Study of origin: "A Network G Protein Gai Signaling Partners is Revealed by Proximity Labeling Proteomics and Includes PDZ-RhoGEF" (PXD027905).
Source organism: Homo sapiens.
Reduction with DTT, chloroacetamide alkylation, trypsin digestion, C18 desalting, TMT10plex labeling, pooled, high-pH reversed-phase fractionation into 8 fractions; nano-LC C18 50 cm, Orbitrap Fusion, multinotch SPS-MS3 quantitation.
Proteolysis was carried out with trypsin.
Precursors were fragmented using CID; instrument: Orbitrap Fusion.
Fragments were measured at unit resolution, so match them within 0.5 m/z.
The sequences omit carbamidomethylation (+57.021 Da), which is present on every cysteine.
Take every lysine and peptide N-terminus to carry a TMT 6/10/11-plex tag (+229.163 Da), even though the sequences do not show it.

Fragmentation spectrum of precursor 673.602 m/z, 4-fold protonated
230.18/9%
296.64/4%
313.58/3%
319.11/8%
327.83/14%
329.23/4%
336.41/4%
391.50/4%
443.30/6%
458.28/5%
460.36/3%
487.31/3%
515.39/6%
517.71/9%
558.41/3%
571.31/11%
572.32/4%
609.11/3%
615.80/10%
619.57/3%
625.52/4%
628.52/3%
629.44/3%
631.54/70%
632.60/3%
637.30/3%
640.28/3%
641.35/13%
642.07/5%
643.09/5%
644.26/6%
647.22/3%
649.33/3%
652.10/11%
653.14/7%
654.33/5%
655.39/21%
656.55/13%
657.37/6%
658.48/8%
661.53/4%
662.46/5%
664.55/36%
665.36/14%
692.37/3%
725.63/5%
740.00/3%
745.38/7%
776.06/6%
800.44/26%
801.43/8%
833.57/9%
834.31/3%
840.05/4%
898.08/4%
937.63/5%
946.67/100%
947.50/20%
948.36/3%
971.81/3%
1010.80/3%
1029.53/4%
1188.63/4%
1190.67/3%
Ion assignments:
329.23	b1
443.30	b2
458.28	y4
517.71	y12^3
571.31	b3
572.32	b3 iso1
631.54	y15^3
655.39	b4-17
692.37	y6
725.63	y11^2
776.06	y12^2
800.44	b5
801.43	b5 iso1
833.57	y13^2
898.08	y14^2
946.67	y15^2
1010.80	y16^2
Candidate: VNQTQPEDTSGQQKPHPGER 99%
Theoretical neutral mass: 2690.3778 Da; Bonds covered: 11 of 19; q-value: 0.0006